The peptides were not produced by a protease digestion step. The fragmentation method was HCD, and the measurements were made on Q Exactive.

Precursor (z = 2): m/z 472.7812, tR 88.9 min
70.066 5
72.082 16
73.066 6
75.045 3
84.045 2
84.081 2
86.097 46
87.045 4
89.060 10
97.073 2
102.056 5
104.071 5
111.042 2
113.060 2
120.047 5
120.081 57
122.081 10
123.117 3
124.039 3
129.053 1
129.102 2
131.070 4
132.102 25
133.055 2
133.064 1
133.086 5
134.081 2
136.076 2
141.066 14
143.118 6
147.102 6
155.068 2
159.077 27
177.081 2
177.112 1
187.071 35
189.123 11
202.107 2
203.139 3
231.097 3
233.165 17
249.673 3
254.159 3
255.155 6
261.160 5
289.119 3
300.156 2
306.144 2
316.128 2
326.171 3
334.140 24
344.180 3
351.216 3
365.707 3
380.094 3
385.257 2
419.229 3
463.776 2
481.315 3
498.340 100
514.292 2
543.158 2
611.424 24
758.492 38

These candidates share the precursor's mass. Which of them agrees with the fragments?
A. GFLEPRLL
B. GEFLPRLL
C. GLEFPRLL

B
Ion matches (b and y): 3 for A, 7 for B and 4 for C.

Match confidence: confident, 99%
Annotated peaks:
70.066	imm(P)
84.045	imm(E-H2O)
86.097	imm(L/I)
102.056	imm(E)
120.081	imm(F)
132.102	y1
159.077	a2
187.071	b2
233.165	internal FL-CO
249.673	y4++
254.159	internal PR
261.160	internal FL
306.144	a3
316.128	b3-H2O
334.140	b3
463.776	p-H2O++
481.315	y4-NH3
498.340	y4
611.424	y5
758.492	y6